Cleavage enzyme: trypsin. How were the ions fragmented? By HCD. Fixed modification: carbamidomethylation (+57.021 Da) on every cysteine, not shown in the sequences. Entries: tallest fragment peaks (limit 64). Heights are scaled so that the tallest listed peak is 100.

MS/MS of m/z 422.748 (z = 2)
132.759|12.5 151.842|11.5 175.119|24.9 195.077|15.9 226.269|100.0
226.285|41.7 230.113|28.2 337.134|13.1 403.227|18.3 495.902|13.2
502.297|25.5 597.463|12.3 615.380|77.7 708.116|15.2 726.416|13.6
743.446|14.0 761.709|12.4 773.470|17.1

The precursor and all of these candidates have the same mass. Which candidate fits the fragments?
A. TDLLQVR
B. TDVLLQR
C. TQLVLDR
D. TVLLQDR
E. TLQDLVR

Option C. The b and y ions that match come to 2 for A, 2 for B, 6 for C, 2 for D and 3 for E.

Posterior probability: 0.99
Peak annotations: y1+ = 175.119, b2+ = 230.113, y3+ = 403.227, y4+ = 502.297, y5+ = 615.380, y6-NH3+ = 726.416, y6+ = 743.446